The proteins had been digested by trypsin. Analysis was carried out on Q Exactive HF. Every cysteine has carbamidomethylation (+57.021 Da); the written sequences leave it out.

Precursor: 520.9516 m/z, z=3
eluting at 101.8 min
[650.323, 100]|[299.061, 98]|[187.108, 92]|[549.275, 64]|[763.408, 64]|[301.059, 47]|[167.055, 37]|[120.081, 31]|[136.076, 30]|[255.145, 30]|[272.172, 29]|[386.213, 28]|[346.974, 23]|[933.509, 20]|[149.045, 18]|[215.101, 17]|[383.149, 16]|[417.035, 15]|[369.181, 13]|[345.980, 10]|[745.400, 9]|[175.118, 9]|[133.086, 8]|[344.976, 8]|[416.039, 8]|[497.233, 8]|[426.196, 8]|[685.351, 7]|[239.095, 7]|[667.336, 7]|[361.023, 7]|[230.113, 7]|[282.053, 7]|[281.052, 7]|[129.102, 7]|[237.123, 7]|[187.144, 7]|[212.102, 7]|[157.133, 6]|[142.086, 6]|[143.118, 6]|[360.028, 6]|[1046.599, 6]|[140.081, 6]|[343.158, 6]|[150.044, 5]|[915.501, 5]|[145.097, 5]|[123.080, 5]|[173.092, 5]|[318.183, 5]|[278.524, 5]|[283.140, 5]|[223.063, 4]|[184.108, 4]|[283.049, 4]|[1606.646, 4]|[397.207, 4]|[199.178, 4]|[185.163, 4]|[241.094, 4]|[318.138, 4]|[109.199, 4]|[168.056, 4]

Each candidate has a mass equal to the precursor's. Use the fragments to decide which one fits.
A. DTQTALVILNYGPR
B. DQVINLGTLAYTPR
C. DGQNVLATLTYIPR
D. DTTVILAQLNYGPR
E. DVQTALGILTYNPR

Option E. Counting the matched b and y ions gives 2 for A, 4 for B, 2 for C, 3 for D and 11 for E.

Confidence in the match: 99%
Fragment assignments:
ion	m/z
immonium Y	136.076
internal TA-CO	145.097
internal TA	173.092
y1	175.118
internal NP-CO	184.108
a2	187.108
internal NP	212.102
b2	215.101
internal QT	230.113
y2-NH3	255.145
y2	272.172
b3	343.158
y3-NH3	369.181
y3	386.213
b4-H2O	426.196
b5-H2O	497.233
y4	549.275
y5	650.323
b7-H2O	667.336
b7	685.351
y6-H2O	745.400
y6	763.408
y8-H2O	915.501
y8	933.509
y9	1046.599